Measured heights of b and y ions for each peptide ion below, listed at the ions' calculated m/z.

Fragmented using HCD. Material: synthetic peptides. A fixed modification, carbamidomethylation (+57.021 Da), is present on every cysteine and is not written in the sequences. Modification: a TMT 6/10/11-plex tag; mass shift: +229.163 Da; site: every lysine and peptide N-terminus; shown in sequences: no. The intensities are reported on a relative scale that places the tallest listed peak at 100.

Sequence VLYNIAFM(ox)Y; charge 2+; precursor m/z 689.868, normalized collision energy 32
182.081/2 [y1]
329.117/28 [y2]
329.239/6 [b1]
442.323/12 [b2]
476.185/9 [y3]
547.222/1 [y4]
605.386/13 [b3]
719.429/90 [b4]
832.513/50 [b5]
903.550/100 [b6]
1050.619/22 [b7]
1197.654/1 [b8]

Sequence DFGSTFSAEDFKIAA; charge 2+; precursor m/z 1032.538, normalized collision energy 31
345.197/42 [b1]
492.266/15 [b2]
549.287/12 [b3]
631.434/13 [y4]
636.319/14 [b4]
737.367/15 [b5]
778.502/53 [y5]
884.435/14 [b6]
893.529/13 [y6]
895.954/100 [b12++]
952.496/79 [b13++]
971.467/12 [b7]
988.014/59 [b14++]
1022.572/8 [y7]
1042.504/8 [b8]
1093.609/9 [y8]
1171.547/9 [b9]
1180.641/16 [y9]
1286.574/39 [b10]
1327.710/8 [y10]
1428.757/5 [y11]
1433.642/6 [b11]
1515.789/2 [y12]
1572.811/6 [y13]
1719.879/5 [y14]

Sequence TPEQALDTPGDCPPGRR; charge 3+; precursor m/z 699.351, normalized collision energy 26
175.119/5 [y1]
291.677/7 [y5++]
331.218/9 [b1]
371.693/100 [y6++]
506.243/8 [y9++]
556.767/90 [y10++]
582.347/2 [y5]
614.280/2 [y11++]
742.378/3 [y6]
756.409/4 [b5]
770.370/4 [y14++]
869.493/2 [b6]
883.418/15 [y16++]
961.467/7 [b16++]
984.520/43 [b7]
1011.479/3 [y9]
1085.568/5 [b8]
1354.669/22 [b11]
1514.699/2 [b12]

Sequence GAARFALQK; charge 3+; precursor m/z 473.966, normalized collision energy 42
120.081/46 [immonium F]
287.192/6 [b1]
293.187/19 [b4++]
358.229/20 [b2]
366.721/3 [b5++]
376.276/100 [y1]
402.240/4 [b6++]
429.266/14 [b3]
504.334/38 [y2]
567.353/8 [y8++]
617.418/22 [y3]
688.456/16 [y4]
732.435/7 [b5]
835.524/8 [y5]

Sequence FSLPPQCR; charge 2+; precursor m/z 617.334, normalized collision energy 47
175.119/41 [y1]
335.150/11 [y2]
377.239/45 [b1]
463.208/2 [y3]
464.271/100 [b2]
560.261/14 [y4]
577.355/71 [b3]
657.314/31 [y5]
674.407/2 [b4]
770.398/4 [y6]
857.430/5 [y7]

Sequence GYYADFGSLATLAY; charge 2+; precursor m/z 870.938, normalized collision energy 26
182.081/13 [y1]
253.118/33 [y2]
366.202/10 [y3]
450.255/7 [b2]
684.355/17 [b4]
799.382/50 [b5]
946.451/50 [b6]
1003.472/33 [b7]
1090.504/100 [b8]
1203.588/30 [b9]
1274.625/37 [b10]
1375.673/20 [b11]

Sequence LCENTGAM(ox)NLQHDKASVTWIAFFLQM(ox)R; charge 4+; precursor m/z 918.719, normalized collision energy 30
175.119/25 [y1]
343.254/12 [b1]
450.213/12 [y3]
563.297/12 [y4]
696.352/12 [b14+++]
710.365/25 [y5]
720.031/25 [b15+++]
746.370/12 [b4]
749.042/12 [b16+++]
782.065/38 [b17+++]
815.747/50 [b18+++]
857.434/62 [y6]
877.773/62 [b19+++]
915.468/75 [b20+++]
928.471/100 [y7]
939.147/75 [b21+++]
975.477/38 [b7]
1029.556/25 [y15++]
1041.555/62 [y8]
1098.085/50 [y16++]
1162.115/12 [y17++]
1172.593/38 [b17++]
1227.634/25 [y9]
1328.682/25 [y10]

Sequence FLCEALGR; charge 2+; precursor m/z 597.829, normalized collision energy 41
175.119/92 [y1]
232.140/15 [y2]
345.224/8 [y3]
377.239/58 [b1]
416.262/46 [y4]
490.323/45 [b2]
545.304/12 [y5]
650.353/47 [b3]
705.335/22 [y6]
779.396/100 [b4]
818.419/33 [y7]
850.433/65 [b5]
963.517/7 [b6]